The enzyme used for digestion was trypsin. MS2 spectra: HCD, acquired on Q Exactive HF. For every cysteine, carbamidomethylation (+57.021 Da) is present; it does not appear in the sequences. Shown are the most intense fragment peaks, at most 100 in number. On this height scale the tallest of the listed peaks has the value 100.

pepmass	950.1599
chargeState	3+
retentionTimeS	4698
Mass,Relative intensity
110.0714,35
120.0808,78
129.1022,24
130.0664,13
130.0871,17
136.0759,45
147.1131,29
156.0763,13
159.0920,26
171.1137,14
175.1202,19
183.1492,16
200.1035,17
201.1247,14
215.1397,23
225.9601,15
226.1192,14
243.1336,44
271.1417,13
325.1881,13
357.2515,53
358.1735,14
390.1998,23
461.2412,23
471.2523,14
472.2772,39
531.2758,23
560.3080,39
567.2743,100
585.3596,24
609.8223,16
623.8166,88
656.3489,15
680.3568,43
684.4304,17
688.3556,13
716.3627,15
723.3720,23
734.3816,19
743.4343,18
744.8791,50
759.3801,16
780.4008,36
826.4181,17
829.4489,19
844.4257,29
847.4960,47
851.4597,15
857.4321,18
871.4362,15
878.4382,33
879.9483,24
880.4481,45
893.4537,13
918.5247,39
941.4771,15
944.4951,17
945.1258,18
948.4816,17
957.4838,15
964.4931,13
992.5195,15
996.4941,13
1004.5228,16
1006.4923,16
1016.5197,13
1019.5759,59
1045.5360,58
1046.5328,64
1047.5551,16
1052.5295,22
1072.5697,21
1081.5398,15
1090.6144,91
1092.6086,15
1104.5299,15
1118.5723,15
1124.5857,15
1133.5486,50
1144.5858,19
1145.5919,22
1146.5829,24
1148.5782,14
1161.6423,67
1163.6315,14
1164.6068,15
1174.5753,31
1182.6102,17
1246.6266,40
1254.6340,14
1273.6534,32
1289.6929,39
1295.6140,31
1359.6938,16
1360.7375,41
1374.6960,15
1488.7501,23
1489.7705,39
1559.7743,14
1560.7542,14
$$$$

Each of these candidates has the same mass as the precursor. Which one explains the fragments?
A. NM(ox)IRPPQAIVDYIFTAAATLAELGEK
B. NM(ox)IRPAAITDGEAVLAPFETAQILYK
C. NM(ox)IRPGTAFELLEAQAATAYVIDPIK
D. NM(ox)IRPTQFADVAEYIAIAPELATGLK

Candidate C, NM(ox)IRPGTAFELLEAQAATAYVIDPIK.

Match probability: 0.90
Annotated peaks:
immonium F 120.08
y1-H2O 129.10
y1-NH3 130.09
immonium Y 136.08
y1 147.11
internal-AQ 200.10
internal-EL-CO 215.14
internal-EL 243.13
internal-AQA 271.14
y3 357.25
internal-FEL 390.20
internal-AFEL 461.24
y4 472.28
b4 531.28
b10^2 567.27
y5 585.36
b11^2 623.82
b12^2 680.36
y6 684.43
b13^2 744.88
b14^2 780.40
b15^2 844.43
y7 847.50
b8 857.43
b16-NH3^2 871.44
b16^2 879.95
b16^2 isotope 880.45
y8 918.52
parent-NH3^3 944.50
b18-NH3^2 957.48
y9 1019.58
y10 1090.61
b10 1133.55
y11 1161.64
b11 1246.63
y12 1289.69
b12 1359.69
y13 1360.74
b13 1488.75
y14 1489.77
b14 1559.77